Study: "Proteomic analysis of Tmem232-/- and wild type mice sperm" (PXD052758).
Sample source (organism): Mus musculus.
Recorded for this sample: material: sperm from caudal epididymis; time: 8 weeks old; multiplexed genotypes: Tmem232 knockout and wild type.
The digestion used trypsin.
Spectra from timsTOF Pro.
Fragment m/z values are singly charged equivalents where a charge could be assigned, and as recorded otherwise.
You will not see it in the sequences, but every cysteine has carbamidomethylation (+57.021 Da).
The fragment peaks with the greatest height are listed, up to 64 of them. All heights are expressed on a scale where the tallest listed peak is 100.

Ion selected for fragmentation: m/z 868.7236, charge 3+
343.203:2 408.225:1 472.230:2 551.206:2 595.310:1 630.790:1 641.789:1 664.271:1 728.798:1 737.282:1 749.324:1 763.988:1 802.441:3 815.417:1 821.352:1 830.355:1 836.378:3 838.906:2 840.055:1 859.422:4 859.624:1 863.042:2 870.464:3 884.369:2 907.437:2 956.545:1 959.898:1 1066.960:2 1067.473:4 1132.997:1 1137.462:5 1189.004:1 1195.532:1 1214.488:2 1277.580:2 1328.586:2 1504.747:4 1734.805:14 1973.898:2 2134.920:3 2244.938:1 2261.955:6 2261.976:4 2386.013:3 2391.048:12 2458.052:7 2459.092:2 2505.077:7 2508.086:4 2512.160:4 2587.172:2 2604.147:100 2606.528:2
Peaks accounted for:
y7: 802.441
y11: 1277.580
y18++: 1066.960
y19: 2261.955
y20++: 1195.532
y21: 2505.077
b9++: 551.206
b10: 1214.488
b19++: 1137.462
b21: 2458.052
y19-NH3: 2244.938
precursor-NH3+++: 863.042
precursor: 2604.147
Hits:
1. VN[+0.9840]KECCHGDLLECADDRAELAK 0.35
Observed mass: 2603.149 Da